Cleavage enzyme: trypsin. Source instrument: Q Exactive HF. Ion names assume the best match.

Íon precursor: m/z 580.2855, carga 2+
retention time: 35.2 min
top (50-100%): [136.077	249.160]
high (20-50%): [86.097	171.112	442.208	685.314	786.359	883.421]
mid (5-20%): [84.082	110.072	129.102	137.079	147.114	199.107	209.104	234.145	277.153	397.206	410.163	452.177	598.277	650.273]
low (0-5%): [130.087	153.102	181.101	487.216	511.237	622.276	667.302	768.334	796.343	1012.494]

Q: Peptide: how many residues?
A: The peptide has 10 residues.

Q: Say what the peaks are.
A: 147.11 y1+ +K, 234.15 y2+ +S, 397.21 y3+ +Y, 598.28 y5+ +SN, 685.31 y6+ +S, 786.36 y7+ +T, 883.42 y8+ +P, 442.21 y8++, 277.15 b2+ +LY, 129.10 y1-H2O+, 130.09 y1-NH3+, 667.30 y6-H2O+, 249.16 a2+, 171.11 int PT-CO, 199.11 int PT, 452.18 int SSNY, 487.22 int PTSSN, 650.27 int PTSSNY, 84.08 imm. K-NH3, 86.10 imm. L/I, 136.08 imm. Y, 137.08 imm. Y isotope

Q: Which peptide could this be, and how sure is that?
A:
1) LYPTSSNYSK 99%

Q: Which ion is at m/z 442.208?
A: What appears at m/z 442.208 is y8++, namely the last 8 residues (PTSSNYSK), charge 2+.